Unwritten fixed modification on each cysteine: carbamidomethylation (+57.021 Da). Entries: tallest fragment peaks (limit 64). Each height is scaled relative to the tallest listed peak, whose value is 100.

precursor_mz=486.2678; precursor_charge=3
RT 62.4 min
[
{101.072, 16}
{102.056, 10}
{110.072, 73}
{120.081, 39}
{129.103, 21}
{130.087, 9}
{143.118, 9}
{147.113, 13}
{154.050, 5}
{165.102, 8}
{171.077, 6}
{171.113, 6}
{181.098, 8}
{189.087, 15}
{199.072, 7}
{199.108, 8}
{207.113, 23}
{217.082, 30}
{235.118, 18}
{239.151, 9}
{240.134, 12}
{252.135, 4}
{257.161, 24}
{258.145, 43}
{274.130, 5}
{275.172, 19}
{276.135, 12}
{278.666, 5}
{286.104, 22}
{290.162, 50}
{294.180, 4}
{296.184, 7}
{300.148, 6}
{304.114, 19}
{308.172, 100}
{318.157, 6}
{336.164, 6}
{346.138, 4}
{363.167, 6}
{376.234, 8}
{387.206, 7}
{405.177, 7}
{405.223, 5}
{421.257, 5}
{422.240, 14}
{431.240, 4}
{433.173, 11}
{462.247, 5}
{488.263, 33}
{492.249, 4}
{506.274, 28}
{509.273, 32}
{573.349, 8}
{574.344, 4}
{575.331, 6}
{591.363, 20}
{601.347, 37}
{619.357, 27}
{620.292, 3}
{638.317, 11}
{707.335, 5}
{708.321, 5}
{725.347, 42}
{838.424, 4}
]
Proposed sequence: GIHPTIISESFQK
Confidence: 99%
Runners-up: none
Formula: C66H105N17O20; Calculated monoisotopic mass: 1455.7722 Da; Intensity explained: 83%; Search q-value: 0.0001; Precursor neutral mass: 1455.782 Da
Ion assignments:
- immonium Q, 101.072
- immonium E, 102.056
- immonium H, 110.072
- immonium F, 120.081
- y1-H2O, 129.103
- y1-NH3, 130.087
- a2, 143.118
- y1, 147.113
- b2, 171.113
- PT-H2O internal, 181.098
- SE-CO internal, 189.087
- SE-H2O internal, 199.072
- PT internal, 199.108
- SE internal, 217.082
- HP internal, 235.118
- y2-H2O, 257.161
- y2-NH3, 258.145
- y2, 275.172
- FQ internal, 276.135
- SES-H2O internal, 286.104
- b3-H2O, 290.162
- SES internal, 304.114
- b3, 308.172
- SFQ internal, 363.167
- b4, 405.223
- y3, 422.240
- b5-H2O, 488.263
- y4-NH3, 492.249
- b5, 506.274
- y4, 509.273
- a6, 591.363
- b6-H2O, 601.347
- b6, 619.357
- y5, 638.317
- y6-H2O, 707.335
- y6-NH3, 708.321
- y6, 725.347
- y7, 838.424

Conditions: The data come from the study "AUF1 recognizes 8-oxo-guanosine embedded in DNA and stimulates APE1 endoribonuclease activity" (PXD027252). Sample species: Homo sapiens. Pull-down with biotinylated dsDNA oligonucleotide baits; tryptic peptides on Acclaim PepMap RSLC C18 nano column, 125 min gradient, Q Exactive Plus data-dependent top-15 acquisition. Protein cleavage by trypsin. For these spectra the fragmentation method was HCD.